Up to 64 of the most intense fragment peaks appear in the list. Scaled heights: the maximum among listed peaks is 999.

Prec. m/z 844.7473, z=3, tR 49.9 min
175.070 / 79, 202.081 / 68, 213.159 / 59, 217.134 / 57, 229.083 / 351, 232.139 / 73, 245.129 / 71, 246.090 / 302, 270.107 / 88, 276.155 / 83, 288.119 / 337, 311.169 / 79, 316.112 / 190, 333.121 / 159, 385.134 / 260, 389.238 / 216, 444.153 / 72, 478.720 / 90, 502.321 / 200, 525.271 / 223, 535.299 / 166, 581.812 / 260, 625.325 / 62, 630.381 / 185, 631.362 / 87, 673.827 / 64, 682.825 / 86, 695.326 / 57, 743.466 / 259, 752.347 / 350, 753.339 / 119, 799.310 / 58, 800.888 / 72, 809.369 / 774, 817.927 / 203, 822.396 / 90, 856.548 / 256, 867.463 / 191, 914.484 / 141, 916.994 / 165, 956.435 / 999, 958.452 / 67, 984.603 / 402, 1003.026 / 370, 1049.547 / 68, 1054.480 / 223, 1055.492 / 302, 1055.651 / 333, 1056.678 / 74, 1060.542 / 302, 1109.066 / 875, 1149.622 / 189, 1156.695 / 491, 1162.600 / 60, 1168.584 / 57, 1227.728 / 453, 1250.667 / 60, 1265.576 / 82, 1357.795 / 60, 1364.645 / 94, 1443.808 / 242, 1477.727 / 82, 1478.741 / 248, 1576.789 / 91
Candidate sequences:
1) [Acetyl]-ADSPDGDVVRPNVLVFGGC[Carbamidomethyl]GFVGR, very strong
Formula: C110H170N32O35S; Precursor mass error: -1.0 ppm; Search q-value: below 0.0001; Organism: Nezara viridula; Order not shown by the fragments: A1-D2, G6-D7, P11-N12, G20-V22, G23-R24
Peak identities:
  956.435 y9
  1109.066 y21^2+
  809.369 y8
  1003.026 y19^2+
  229.083 b2
  752.347 y7
  288.119 a3
  1055.492 y10
  1060.542 y20^2+
  385.134 internal PDGD
  1478.741 y14
  1054.480 b10
  817.927 y15^2+
  867.463 y16^2+
  316.112 b3
  535.299 y5
  916.994 y17^2+
  1364.645 b13
  1576.789 b15
  478.720 y9^2+
  270.107 internal PDG
  682.825 b13^2+
  1265.576 b12
  1477.727 b14
  311.169 internal PNV
  232.139 y2
  673.827 b13-H2O^2+
  213.159 internal VL
  799.310 b8
  695.326 y6
  1168.584 y11

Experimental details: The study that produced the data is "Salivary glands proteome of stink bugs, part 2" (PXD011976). Source organism: Nezara viridula. Experimental condition: material: salivary glands; sex and stage: mature female; extract: soluble protein extract, trypsin digest. Digestion: trypsin. Instrument for these spectra: Q Exactive Plus.